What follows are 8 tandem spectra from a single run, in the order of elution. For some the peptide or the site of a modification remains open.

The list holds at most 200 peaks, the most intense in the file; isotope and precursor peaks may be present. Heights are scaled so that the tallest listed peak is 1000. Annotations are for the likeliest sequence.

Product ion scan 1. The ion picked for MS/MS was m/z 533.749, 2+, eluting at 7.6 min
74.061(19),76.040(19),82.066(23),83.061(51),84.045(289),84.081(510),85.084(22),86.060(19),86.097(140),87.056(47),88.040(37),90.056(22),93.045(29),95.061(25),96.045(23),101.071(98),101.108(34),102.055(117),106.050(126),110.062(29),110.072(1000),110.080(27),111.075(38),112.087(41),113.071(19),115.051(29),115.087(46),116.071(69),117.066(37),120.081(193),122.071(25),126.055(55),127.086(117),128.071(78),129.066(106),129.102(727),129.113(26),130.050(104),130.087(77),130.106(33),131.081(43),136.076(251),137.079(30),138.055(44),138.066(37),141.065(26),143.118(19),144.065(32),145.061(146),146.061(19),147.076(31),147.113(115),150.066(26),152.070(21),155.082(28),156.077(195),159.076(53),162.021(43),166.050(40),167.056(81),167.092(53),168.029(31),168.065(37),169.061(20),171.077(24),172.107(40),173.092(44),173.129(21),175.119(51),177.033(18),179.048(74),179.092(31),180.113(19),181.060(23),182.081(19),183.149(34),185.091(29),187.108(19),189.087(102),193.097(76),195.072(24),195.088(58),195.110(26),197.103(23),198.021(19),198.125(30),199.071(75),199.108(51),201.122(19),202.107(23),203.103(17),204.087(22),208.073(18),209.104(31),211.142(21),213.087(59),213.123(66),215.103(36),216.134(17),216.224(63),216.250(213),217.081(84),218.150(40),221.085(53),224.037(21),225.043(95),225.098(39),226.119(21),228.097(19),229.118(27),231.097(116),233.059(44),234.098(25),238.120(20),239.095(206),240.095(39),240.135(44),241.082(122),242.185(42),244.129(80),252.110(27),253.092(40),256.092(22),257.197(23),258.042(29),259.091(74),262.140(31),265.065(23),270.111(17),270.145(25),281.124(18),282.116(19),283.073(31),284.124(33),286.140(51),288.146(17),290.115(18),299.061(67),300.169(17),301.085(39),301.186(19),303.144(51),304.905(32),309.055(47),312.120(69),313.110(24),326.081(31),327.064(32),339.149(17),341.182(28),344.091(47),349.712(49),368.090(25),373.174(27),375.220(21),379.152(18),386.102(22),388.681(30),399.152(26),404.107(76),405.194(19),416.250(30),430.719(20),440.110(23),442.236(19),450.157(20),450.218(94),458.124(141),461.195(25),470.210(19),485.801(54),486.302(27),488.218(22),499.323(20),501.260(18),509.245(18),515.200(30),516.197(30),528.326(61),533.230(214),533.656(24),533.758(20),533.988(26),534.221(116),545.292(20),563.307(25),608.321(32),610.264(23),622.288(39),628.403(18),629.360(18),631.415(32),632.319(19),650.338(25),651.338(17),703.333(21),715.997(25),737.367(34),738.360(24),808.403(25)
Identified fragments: 84.045: immonium E-H2O, 84.081: immonium K-NH3, 85.084: immonium K-NH3 M+1, 86.097: immonium L/I, 88.040: y1-H2O, 101.108: immonium K, 102.055: a1, 106.050: y1, 217.081: y2-H2O, 231.097: a2, 241.082: b2-H2O, 259.091: b2, 312.120: b3-H2O, 399.152: b4-H2O, 450.218: y4, 545.292: y5-H2O, 563.307: y5, 632.319: y6-H2O, 650.338: y6, 651.338: y6 M+1, 737.367: y7, 808.403: y8
Best hit: EEASSIKSES (0.55)

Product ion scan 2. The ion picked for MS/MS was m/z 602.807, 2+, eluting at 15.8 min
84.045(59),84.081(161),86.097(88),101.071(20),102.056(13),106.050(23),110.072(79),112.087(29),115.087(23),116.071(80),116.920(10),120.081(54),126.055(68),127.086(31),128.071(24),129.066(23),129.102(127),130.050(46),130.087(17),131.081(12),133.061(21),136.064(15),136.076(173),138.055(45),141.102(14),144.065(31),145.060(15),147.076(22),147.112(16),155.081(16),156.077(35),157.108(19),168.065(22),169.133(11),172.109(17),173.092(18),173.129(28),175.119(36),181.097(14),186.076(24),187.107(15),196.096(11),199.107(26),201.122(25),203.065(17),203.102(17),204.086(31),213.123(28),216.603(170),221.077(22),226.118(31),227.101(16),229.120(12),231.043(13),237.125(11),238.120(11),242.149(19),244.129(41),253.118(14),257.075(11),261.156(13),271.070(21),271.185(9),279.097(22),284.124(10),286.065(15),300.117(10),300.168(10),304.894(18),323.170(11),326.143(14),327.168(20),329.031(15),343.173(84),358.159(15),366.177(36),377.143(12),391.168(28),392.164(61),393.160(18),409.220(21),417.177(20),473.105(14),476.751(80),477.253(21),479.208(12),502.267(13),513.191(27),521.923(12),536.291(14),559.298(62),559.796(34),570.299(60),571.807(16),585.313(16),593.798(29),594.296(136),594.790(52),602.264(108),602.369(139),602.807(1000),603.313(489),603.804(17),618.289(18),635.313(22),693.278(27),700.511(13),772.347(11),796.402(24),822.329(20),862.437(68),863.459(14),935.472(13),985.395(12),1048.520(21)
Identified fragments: 84.045: immonium E-H2O, 101.071: immonium Q, 102.056: immonium E, 106.050: y1, 112.087: immonium R-NH3, 120.081: immonium F, 253.118: y2, 326.143: b3-NH3, 343.173: b3, 409.220: y3, 476.751: b8++, 477.253: b8++ M+1, 570.299: b5, 593.798: precursor-H2O++, 594.296: precursor-NH3++, 602.807: precursor++, 603.313: precursor++ M+1, 618.289: y5-NH3, 635.313: y5, 796.402: b7, 862.437: y7, 935.472: b8-NH3
Best hit: RADVQPERFS (0.98)

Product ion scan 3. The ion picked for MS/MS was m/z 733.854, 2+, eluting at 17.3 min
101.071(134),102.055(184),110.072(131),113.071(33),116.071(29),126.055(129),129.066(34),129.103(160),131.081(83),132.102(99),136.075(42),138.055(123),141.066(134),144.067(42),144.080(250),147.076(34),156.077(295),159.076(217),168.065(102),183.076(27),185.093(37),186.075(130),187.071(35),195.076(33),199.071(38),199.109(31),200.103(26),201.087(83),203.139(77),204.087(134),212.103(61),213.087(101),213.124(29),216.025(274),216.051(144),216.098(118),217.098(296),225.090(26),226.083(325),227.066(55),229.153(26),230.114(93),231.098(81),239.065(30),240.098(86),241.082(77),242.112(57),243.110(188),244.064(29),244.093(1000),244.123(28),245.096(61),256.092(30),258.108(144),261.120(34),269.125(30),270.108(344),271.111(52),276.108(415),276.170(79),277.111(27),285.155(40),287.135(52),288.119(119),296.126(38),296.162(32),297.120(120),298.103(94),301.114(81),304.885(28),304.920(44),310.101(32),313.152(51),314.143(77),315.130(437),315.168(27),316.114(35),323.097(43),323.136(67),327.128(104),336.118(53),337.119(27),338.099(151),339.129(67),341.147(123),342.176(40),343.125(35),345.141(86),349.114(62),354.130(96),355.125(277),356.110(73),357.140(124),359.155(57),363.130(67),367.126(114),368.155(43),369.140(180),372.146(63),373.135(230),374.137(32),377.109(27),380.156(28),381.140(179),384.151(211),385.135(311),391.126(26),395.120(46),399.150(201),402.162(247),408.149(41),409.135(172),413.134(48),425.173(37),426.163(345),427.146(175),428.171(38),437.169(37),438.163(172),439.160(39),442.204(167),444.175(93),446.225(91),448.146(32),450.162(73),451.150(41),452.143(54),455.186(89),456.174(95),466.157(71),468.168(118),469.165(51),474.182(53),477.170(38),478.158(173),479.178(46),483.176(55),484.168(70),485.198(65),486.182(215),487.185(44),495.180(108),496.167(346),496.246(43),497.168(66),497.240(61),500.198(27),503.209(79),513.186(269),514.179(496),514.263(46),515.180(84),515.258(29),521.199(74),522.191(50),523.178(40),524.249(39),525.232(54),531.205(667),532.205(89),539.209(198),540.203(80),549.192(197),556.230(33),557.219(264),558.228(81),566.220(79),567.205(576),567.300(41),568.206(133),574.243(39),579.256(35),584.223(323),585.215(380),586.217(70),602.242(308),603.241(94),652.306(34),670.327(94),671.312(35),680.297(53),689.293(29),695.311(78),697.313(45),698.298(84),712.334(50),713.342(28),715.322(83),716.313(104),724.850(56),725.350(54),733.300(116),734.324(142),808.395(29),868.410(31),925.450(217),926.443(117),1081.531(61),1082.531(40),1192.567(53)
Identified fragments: 101.071: a1, 102.055: immonium E, 110.072: immonium H, 156.077: y1, 230.114: a2, 240.098: b2-H2O, 241.082: b2-NH3, 243.110: y2, 258.108: b2, 314.143: y3, 368.155: b3-H2O, 369.140: b3-NH3, 425.173: b4-H2O, 426.163: b4-NH3, 442.204: y5, 524.249: b5-H2O, 525.232: b5-NH3, 695.311: y8-NH3, 712.334: y8, 713.342: y8 M+1, 724.850: precursor-H2O++, 725.350: precursor-H2O++ M+1, 925.450: y11, 1081.531: y13, 1082.531: y13 M+1, 1192.567: y14-NH3
Best hit: QEQGVGGVQAAGAASH (0.90)

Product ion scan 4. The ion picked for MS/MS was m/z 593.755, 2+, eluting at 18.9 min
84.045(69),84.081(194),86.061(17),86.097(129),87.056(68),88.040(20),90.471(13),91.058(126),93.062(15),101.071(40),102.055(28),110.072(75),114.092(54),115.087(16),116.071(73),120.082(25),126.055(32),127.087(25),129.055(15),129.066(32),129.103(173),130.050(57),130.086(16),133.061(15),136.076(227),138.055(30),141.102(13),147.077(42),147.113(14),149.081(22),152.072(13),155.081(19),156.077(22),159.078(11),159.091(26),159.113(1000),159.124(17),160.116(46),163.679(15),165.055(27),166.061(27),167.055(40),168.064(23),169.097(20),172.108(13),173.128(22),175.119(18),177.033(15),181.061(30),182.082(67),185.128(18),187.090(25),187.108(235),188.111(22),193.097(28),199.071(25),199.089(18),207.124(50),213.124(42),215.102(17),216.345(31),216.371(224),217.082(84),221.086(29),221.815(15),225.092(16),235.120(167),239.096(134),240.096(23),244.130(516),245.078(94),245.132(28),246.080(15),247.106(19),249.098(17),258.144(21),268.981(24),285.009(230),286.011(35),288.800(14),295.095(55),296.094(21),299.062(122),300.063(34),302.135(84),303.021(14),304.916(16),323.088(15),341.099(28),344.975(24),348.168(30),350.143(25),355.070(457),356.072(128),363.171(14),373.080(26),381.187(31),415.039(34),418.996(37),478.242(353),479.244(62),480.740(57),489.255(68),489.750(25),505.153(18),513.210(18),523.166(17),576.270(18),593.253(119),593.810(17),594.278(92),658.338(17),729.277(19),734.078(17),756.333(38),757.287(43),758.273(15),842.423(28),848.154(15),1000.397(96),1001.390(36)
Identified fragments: 84.045: immonium E-H2O, 88.040: immonium D, 101.071: immonium Q, 102.055: immonium E, 110.072: immonium H, 129.066: y1-H2O, 130.050: y1-NH3, 136.076: immonium Y, 147.077: y1, 159.113: a2, 160.116: a2 M+1, 169.097: b2-H2O, 187.108: b2, 188.111: b2 M+1, 244.130: y2, 245.132: y2 M+1, 302.135: b3, 381.187: y3, 478.242: y4, 479.244: y4 M+1, 513.210: int YDPH, 523.166: int DEYD, 756.333: y6, 1000.397: y8
Best hit: SVDEYDPHPQ (0.95)

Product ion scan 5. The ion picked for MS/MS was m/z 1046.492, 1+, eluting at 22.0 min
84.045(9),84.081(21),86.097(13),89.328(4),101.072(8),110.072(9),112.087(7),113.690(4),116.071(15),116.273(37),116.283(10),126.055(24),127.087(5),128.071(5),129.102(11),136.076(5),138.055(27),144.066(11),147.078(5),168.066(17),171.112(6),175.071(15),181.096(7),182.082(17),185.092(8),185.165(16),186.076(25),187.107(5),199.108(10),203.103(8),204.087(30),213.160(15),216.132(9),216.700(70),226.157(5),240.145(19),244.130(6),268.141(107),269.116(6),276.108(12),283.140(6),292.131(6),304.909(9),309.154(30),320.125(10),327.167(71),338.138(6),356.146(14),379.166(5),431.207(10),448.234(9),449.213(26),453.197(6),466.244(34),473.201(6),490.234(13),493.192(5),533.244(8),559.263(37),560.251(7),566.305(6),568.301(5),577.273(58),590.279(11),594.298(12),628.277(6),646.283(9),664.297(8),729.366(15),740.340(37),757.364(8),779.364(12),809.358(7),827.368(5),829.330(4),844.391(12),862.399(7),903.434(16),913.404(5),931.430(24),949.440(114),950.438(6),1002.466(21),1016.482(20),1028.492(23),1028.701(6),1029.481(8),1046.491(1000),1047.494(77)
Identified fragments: 84.045: a1, 101.072: immonium Q, 112.087: immonium R-NH3, 116.071: y1, 136.076: immonium Y, 185.092: y2-H2O, 203.103: y2, 240.145: a2, 268.141: b2, 309.154: int PTQ-H2O, 320.125: int YSS-H2O, 327.167: int PTQ, 338.138: int YSS, 448.234: b4-H2O, 449.213: b4-NH3, 453.197: y4, 466.244: b4, 490.234: int PTQY, 566.305: a5, 577.273: b5-NH3, 594.298: b5, 664.297: y6-H2O, 729.366: a6, 740.340: b6-NH3, 757.364: b6, 779.364: y7, 827.368: b7-NH3, 844.391: b7, 903.434: a8, 913.404: b8-H2O, 931.430: b8, 1028.492: precursor-H2O, 1029.481: precursor-NH3, 1046.491: precursor, 1047.494: precursor M+1
Best hit: [Gln->pyro-Glu]-QRPTQYSSP (0.95)

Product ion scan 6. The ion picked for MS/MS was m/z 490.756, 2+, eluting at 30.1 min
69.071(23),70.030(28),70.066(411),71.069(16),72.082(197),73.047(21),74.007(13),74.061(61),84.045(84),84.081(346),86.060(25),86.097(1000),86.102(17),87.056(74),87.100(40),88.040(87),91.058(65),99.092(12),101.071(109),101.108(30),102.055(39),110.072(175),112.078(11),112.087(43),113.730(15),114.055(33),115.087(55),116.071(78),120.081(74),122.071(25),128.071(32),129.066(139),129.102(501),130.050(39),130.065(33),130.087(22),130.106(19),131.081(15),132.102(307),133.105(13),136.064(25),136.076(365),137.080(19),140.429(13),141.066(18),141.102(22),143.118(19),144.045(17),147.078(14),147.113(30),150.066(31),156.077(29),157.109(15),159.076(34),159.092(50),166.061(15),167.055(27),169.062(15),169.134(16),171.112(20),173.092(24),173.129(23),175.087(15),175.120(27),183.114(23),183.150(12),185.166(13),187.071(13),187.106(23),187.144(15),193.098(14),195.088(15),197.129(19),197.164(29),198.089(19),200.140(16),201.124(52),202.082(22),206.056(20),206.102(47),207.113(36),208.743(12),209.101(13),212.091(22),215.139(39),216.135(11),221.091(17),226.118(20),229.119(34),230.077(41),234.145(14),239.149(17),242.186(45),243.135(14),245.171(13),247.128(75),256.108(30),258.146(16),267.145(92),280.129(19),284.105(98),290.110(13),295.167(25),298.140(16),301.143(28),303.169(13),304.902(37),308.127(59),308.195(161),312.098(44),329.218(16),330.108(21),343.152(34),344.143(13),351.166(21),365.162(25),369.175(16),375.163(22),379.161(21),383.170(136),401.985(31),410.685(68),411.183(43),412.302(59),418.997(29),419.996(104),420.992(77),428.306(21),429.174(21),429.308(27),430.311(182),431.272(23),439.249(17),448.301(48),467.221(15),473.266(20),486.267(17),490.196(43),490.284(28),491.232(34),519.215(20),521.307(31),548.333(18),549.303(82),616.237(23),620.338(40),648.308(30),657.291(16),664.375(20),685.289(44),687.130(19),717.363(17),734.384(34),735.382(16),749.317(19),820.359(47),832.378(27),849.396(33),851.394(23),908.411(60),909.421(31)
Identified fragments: 84.081: immonium K-NH3, 86.097: immonium L/I, 87.056: immonium N, 87.100: immonium L/I M+1, 88.040: immonium D, 101.108: a1, 132.102: y1, 133.105: y1 M+1, 136.076: immonium Y, 137.080: immonium Y M+1, 229.119: y2-H2O, 242.186: b2, 247.128: y2, 258.146: int LSG, 329.218: b3, 344.143: y3-NH3, 379.161: int SGYA, 521.307: a5, 549.303: b5, 620.338: b6, 717.363: b7-NH3, 734.384: b7, 735.382: b7 M+1, 832.378: b8-NH3
Best hit: KLSGYANDL (0.80)

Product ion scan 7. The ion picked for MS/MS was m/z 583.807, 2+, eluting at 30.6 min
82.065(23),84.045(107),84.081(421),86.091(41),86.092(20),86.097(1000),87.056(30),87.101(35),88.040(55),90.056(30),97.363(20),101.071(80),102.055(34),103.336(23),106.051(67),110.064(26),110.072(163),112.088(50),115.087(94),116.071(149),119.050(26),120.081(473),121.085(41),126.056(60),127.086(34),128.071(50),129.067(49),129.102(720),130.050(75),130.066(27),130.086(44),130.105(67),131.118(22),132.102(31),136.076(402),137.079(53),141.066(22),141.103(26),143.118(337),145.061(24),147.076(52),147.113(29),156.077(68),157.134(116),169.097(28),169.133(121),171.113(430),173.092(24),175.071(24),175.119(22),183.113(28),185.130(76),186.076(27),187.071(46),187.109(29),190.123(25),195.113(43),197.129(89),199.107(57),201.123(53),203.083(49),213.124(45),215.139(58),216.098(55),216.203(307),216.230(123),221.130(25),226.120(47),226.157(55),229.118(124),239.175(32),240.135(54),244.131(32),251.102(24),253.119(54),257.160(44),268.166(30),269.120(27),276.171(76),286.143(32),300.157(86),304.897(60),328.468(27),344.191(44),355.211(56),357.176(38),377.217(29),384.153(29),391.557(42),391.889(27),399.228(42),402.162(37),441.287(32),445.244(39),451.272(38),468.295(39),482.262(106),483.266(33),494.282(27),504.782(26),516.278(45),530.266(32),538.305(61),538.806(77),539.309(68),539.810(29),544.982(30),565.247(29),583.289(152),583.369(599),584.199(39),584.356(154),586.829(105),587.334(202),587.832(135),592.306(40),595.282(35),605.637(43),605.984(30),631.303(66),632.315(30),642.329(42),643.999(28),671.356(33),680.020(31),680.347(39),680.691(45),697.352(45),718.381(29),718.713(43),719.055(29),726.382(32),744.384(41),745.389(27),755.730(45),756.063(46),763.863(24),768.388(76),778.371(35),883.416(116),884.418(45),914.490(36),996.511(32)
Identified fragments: 84.045: immonium Q-NH3, 84.081: immonium K-NH3, 86.097: immonium L/I, 87.101: immonium L/I M+1, 88.040: y1-H2O, 101.071: immonium Q, 106.051: y1, 120.081: immonium F, 121.085: immonium F M+1, 143.118: a2, 171.113: b2, 253.119: y2, 300.157: int AID, 344.191: int SQK, 377.217: int KTF, 399.228: b4, 402.162: int DASQ, 445.244: int SQKT, 482.262: y4, 483.266: y4 M+1, 592.306: y5-H2O, 697.352: y6, 768.388: y7, 883.416: y8, 884.418: y8 M+1, 914.490: b9, 996.511: y9
Best hit: VAIDASQKTFS (0.95)

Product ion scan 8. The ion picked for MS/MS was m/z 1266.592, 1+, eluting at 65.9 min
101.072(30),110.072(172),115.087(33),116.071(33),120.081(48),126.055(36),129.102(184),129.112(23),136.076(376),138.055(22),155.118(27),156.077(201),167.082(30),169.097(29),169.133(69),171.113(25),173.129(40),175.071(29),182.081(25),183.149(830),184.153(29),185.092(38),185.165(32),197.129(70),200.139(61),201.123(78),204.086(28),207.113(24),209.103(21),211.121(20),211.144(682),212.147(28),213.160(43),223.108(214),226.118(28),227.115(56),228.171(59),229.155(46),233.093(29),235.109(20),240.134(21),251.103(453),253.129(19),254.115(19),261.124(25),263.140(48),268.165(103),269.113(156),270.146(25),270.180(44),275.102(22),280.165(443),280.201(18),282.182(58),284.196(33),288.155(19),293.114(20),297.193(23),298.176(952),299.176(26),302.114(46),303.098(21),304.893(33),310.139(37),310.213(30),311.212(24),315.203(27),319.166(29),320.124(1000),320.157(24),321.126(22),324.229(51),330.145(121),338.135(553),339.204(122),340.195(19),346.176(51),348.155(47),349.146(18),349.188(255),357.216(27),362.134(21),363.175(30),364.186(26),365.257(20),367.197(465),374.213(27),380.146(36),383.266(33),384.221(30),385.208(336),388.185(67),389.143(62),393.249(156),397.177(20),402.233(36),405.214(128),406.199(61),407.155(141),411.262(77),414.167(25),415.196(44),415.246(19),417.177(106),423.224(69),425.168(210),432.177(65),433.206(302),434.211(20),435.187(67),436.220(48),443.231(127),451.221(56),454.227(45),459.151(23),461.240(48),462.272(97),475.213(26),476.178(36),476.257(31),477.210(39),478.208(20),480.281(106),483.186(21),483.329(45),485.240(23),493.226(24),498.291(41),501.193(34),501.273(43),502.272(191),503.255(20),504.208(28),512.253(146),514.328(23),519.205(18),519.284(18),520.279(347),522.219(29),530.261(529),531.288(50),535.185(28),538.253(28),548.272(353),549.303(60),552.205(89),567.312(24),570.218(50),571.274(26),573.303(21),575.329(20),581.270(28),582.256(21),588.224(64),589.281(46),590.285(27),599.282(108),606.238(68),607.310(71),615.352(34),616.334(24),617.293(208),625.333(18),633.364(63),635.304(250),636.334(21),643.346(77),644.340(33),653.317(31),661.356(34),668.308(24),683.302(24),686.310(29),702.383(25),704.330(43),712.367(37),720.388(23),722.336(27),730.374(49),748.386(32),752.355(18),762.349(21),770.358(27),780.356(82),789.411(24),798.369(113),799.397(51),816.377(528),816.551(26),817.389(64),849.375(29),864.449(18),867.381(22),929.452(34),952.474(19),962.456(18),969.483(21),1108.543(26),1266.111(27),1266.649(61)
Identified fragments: 136.076: immonium Y, 182.081: y1, 223.108: a2, 251.103: b2, 269.113: y2, 270.146: int ISS-H2O, 280.165: int SLP-H2O, 288.155: int ISS, 298.176: int SLP, 310.139: a3, 324.229: int LPI, 338.135: b3, 346.176: int YSL-H2O, 364.186: int YSL, 385.208: int PISS, 411.262: int SLPI, 414.167: y3-H2O, 423.224: a4, 425.168: int SSYS, 432.177: y3, 451.221: b4, 461.240: int YSLP, 519.205: y4, 520.279: a5, 530.261: b5-H2O, 548.272: b5, 588.224: y5-H2O, 606.238: y5, 633.364: a6, 635.304: int PISSYS, 643.346: b6-H2O, 661.356: b6, 720.388: a7, 730.374: b7-H2O, 748.386: b7, 798.369: y7-H2O, 816.377: y7
Best hit: SYSLPISSYSY (0.95)

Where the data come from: Sample origin: Hermetia illucens. The sample: material: whole larvae; time: fifth-instar larvae, 24 h after challenge; treatment: untreated control; extract: 8 M urea lysate, ultrafiltration filtrate (peptides). Prep note: protease digestion skipped. The mass spectrometer used was Q Exactive HF-X, with HCD as the fragmentation method.